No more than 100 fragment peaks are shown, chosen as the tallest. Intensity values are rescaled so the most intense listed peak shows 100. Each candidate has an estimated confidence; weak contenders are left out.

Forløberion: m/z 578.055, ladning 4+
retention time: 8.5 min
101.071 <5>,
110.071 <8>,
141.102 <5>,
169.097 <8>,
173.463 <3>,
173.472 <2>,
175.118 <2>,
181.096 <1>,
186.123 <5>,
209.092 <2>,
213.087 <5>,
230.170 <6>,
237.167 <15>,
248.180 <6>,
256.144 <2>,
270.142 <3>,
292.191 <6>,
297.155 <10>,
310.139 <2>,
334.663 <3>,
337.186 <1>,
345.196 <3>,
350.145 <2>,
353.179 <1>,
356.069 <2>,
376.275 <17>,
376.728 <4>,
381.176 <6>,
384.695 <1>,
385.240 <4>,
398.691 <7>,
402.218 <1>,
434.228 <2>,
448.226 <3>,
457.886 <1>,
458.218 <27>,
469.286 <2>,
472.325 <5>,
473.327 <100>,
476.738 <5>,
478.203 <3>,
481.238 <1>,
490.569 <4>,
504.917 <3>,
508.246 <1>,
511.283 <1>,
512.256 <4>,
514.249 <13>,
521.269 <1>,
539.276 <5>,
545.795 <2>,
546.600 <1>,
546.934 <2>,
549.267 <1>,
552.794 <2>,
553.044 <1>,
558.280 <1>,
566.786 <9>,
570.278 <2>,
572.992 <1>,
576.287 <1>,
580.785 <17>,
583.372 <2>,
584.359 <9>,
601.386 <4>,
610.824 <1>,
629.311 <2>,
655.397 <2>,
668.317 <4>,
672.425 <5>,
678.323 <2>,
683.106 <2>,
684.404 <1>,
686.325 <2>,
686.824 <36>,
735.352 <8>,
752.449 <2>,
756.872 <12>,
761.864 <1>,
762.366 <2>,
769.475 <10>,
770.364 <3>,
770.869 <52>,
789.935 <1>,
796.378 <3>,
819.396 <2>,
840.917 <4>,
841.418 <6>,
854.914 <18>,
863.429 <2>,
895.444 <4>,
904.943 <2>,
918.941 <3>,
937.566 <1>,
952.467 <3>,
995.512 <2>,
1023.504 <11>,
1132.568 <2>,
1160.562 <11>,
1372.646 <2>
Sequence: (+229.16)-DGHEQVGAHPDPAPAQPK(+229.16)
Reliability: 0.99
Modifications: a TMT 6/10/11-plex tag on the N-terminus and a TMT 6/10/11-plex tag on K18; Chemical formula: C95[13C]8H159N27[15N]2O31; Calculated monoisotopic mass: 2308.1966 Da; Protein's organism: Chaetomium thermophilum; Measured neutral mass: 2308.191 Da; Residues whose order the peaks leave open: none
Ion assignments:
- 101.071: Imm-Q
- 110.071: Imm-H
- 141.102: int(PA-CO)
- 169.097: int(PA)
- 213.087: int(PD)
- 230.170: whole tag
- 237.167: y2 2+
- 270.142: b3 2+
- 297.155: int(PAQ)
- 310.139: int(PDP)
- 334.663: b4 2+
- 337.186: int(PAPA)
- 345.196: b1
- 350.145: int(HPD)
- 376.275: y1
- 376.728: y5-NH3 2+
- 381.176: int(PDPA)
- 385.240: y5 2+
- 398.691: b5 2+
- 402.218: b2
- 448.226: b6 2+
- 458.218: b11 3+
- 469.286: y7 2+
- 473.327: y2
- 476.738: b7 2+
- 490.569: b12 3+
- 511.283: a3
- 512.256: b8 2+
- 514.249: b13 3+
- 521.269: b3-H2O
- 539.276: b3
- 546.600: b14 3+
- 546.934: b14 3+ iso1
- 549.267: int(PDPAPA)
- 570.278: b15 3+
- 580.785: b9 2+
- 583.372: y3-H2O
- 584.359: y3-NH3
- 601.386: y3
- 629.311: b10 2+
- 655.397: y4-NH3
- 668.317: b4
- 672.425: y4
- 686.824: b11 2+
- 735.352: b12 2+
- 752.449: y5-NH3
- 761.864: b13-H2O 2+
- 762.366: b13-H2O 2+ iso1
- 769.475: y5
- 770.869: b13 2+
- 796.378: b5
- 819.396: b14 2+
- 854.914: b15 2+
- 895.444: b6
- 918.941: b16 2+
- 937.566: y7
- 952.467: b7
- 995.512: a8
- 1023.504: b8
- 1132.568: a9
- 1160.562: b9
- 1372.646: b11

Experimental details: Origin (species): Thermochaetoides thermophila. Recorded for this sample: strain: CGMCC 3.17990; material: mycelium; medium: CCM medium; time: 3 days growth; temperature: 30, 50 and 55 °C mixed in one TMT set; fraction: 4. Protease for the digest: trypsin. Acquisition: HCD on Q Exactive Plus.